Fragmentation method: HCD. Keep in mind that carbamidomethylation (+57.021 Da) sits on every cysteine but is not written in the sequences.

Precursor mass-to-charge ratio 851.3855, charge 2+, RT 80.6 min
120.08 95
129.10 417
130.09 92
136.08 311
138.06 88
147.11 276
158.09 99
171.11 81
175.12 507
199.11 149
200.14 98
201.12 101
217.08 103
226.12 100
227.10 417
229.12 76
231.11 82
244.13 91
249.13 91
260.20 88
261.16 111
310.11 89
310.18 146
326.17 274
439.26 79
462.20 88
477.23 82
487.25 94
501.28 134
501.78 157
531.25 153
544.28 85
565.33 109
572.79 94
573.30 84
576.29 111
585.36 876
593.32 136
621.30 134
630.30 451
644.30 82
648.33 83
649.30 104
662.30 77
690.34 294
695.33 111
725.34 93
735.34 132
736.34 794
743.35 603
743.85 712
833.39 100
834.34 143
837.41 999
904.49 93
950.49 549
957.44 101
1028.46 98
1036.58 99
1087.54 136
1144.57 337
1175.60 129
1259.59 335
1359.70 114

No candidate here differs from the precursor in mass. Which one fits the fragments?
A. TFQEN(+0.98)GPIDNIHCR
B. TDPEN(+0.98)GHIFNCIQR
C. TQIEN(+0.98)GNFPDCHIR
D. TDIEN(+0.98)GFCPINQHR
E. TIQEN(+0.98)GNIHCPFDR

B (TDPEN(+0.98)GHIFNCIQR).

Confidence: confident
Fragment annotation: 120.08 -> immonium F | 158.09 -> y1-17 | 175.12 -> y1 | 217.08 -> b2 | 310.11 -> int. N(+0.98)GH | 544.28 -> y8^2 | 572.79 -> y9^2 | 576.29 -> y4 | 630.30 -> y10^2 | 649.30 -> int. PEN(+0.98)GHI | 690.34 -> y5 | 743.35 -> y12^2 | 743.85 -> y12^2 isotope | 837.41 -> y6 | 950.49 -> y7 | 1087.54 -> y8 | 1144.57 -> y9 | 1259.59 -> y10